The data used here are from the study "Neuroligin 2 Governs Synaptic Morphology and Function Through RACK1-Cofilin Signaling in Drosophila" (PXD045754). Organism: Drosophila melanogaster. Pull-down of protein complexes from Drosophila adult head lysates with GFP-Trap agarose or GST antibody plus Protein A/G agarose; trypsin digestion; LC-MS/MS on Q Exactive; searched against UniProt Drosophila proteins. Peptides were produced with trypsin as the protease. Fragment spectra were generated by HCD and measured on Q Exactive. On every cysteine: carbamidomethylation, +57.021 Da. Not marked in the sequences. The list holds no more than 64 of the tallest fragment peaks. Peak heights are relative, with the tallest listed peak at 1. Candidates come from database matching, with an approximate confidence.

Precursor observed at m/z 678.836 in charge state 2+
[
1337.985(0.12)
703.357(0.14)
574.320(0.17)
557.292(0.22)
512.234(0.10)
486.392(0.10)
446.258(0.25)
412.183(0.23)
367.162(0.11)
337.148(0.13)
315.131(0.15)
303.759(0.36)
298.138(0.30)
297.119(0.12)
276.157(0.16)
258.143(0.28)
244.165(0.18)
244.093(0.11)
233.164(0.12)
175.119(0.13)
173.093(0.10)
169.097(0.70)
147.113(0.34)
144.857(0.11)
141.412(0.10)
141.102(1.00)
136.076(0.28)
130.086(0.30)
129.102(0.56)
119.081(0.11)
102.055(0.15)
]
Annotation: 102.06 Imm-E, 129.10 y(1)-H2O+, 130.09 y(1)-NH3+, 141.10 a(2)+, 147.11 y(1)+, 169.10 b(2)+, 244.09 int(EN), 258.14 y(2)-H2O+, 276.16 y(2)+, 297.12 int(AEN-H2O), 298.14 b(3)+, 315.13 int(AEN), 412.18 b(4)+, 446.26 y(4)+, 557.29 y(5)-NH3+, 574.32 y(5)+, 703.36 y(6)+
Candidate peptides:
1. PAENLEEQGLEK	secure, 99%
Mods: none | Chemical formula: C57H93N15O23 | Bond coverage: 8 of 11 | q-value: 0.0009 | Protein: 26S proteasome non-ATPase regulatory subunit 6 (Rpn7, Q9V3G7) | Protein's organism: Drosophila melanogaster